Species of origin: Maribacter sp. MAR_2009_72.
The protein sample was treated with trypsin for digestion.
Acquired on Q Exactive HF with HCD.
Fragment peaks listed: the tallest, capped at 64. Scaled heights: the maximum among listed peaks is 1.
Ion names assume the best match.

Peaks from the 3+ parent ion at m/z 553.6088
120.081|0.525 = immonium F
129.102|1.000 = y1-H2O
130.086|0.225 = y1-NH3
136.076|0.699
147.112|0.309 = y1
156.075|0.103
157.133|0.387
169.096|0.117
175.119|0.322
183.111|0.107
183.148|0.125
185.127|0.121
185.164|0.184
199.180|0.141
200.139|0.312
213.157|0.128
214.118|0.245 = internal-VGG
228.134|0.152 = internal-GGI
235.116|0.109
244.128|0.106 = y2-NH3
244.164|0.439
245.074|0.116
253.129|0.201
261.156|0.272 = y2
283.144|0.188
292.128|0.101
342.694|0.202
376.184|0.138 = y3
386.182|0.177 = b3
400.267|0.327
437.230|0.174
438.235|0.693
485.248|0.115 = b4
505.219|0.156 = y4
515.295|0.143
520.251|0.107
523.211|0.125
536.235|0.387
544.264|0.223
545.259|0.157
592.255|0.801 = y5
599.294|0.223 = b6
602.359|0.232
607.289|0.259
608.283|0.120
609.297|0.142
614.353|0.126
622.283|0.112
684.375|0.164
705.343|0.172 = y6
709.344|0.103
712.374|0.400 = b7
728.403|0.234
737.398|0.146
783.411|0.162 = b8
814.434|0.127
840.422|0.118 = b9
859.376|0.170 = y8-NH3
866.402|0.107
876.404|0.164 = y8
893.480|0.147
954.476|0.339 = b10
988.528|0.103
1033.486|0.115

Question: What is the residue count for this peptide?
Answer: Its length is 16 residues.

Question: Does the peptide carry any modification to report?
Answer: Negative.

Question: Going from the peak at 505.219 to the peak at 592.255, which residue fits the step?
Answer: The difference is 87.036, which corresponds to serine (S), residue mass 87.032.

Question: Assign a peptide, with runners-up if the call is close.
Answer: TFHVGGIAGNISEDNK (confidence 99%)

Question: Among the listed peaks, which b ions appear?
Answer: b3, b4, b6, b7, b8, b9 and b10.

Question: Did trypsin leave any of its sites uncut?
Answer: It has none.

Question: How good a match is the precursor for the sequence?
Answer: theoretical_mz=553.6093; error=-0.9 ppm.

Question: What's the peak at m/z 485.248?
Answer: m/z 485.248 is identified as b4, representing the first 4 residues (TFHV), charge 1+.